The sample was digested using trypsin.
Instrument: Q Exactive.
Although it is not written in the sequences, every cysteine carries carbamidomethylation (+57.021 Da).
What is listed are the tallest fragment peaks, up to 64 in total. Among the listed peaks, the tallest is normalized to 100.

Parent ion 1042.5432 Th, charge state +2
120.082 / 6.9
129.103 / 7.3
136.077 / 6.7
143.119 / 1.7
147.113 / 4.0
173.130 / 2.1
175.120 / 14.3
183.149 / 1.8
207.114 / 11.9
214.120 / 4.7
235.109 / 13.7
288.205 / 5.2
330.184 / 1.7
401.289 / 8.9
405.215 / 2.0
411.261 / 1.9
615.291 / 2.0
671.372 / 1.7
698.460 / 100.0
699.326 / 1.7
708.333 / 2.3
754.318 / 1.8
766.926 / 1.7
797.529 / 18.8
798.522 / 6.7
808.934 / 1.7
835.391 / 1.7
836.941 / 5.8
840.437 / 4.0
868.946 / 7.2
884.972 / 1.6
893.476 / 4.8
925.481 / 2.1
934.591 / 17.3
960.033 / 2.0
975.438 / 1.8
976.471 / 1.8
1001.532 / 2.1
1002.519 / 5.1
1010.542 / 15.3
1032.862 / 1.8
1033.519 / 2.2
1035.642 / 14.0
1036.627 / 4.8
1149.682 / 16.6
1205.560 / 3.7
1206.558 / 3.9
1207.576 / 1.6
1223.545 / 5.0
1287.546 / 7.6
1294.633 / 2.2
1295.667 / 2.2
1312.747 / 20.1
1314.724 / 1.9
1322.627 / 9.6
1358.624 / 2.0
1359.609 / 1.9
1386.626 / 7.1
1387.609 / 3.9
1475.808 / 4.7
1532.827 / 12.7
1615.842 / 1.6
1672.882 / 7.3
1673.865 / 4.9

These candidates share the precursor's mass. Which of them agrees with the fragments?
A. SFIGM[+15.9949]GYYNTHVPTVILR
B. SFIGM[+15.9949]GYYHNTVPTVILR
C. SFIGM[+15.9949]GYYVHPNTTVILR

A

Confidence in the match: very strong, 99%
Fragment assignments: y1 175.120, y2 288.205, y3 401.289, y6 698.460, y7 797.529, y8 934.591, y9 1035.642, y10 1149.682, y11 1312.747, y12 1475.808, y13 1532.827, y13++ 766.926, y14++ 840.437, y15++ 868.946, y16++ 925.481, b2 235.109, b4 405.215, b11 1287.546, b12 1386.626, y15-CH4SO 1672.882, b3-H2O 330.184, b12-CH4SO 1322.627, a2 207.114, a12 1358.624, precursor-CH4SO++ 1010.542, PTVI internal 411.261, imm F 120.082, imm Y 136.077